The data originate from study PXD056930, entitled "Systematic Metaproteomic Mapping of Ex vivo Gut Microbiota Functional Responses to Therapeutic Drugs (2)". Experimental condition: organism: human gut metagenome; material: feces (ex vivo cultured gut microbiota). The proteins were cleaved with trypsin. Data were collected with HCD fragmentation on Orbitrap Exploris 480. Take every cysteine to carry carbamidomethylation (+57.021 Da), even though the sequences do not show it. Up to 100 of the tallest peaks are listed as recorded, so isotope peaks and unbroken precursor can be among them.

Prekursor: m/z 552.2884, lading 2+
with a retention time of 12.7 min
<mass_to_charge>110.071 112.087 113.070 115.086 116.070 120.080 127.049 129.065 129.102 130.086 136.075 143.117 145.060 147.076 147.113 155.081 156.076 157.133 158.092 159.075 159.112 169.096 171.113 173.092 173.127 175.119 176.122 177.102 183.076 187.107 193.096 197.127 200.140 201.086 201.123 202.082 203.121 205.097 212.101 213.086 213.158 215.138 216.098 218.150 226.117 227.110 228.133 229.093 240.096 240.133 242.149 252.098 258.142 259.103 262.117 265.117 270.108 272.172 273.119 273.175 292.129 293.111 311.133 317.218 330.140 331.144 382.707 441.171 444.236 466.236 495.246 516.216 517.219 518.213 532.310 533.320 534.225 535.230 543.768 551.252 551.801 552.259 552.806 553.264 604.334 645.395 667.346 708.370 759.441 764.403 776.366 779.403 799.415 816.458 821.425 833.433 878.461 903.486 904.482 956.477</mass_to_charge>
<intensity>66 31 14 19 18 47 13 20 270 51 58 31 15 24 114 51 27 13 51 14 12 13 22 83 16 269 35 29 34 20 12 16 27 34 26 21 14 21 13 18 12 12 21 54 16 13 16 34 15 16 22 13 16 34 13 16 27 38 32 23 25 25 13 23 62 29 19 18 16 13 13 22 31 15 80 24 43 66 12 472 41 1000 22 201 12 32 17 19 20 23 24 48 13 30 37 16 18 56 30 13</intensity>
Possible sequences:
- EASGNISQVAK (99%)
Mods: none
Molecular formula: C45H78N14O18
Error: +0.4 ppm
Observed mass: 1102.562 Da
Residues whose order the peaks leave open: E1-A2, S7-Q8
Fragment matches:
  129.10 y1-H2O
  147.11 y1
  173.09 a2
  532.31 y5
  330.14 internal ASGN
  903.49 y9
  218.15 y2
  130.09 y1-NH3
  201.09 b2
  183.08 b2-H2O
  259.10 internal SGN
  645.40 y6
  816.46 y8
  904.48 y9 M+1
  331.14 internal ASGN M+1
  270.11 b3-H2O
  200.14 y2-H2O
  201.12 y2-NH3
  317.22 y3
  216.10 internal ASG
  759.44 y7
  441.17 b5-H2O
  258.14 y5-NH3++
  543.77 parent-NH3++